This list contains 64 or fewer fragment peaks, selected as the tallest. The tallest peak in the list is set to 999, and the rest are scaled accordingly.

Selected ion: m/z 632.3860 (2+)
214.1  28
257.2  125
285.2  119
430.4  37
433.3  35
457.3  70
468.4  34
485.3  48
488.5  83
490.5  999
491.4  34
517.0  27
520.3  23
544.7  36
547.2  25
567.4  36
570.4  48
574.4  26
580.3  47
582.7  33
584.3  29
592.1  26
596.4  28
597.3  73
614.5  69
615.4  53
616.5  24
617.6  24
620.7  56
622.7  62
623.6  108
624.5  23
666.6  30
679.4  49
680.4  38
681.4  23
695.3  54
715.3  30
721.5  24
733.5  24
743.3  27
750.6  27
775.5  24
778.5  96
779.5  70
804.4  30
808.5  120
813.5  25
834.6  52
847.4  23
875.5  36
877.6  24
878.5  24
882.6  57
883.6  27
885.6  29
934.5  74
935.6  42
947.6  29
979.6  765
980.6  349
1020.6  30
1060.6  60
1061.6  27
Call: VGGAPPELILIGK (confident)
Mods: none | Chemical formula: C59H102N14O16 | Calculated mass: 1262.7598 Da | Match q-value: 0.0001 | Source protein: Selenoprotein F/M domain-containing protein (A0A8W8JX33) | Protein positions: 82-94
Peaks accounted for:
m/z 490.5: y9 2+
m/z 979.6: y9
m/z 980.6: y9 13C
m/z 257.2: a4
m/z 285.2: b4
m/z 623.6: prec-H2O 2+
m/z 1060.6: b11
m/z 882.6: y8
m/z 834.6: b9
m/z 430.4: y4
m/z 947.6: b10
m/z 214.1: b3
m/z 883.6: y8 13C
m/z 1061.6: b11 13C
m/z 721.5: b8

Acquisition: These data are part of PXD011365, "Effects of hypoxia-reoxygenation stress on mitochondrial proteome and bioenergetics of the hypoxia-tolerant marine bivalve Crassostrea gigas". The origin of the sample is Magallana gigas. Experimental condition: material: gill mitochondria; extract: phosphoprotein-enriched mitochondrial proteins. Enzymatic digestion was performed using trypsin. The fragment scans are low resolution (about ±0.5 m/z).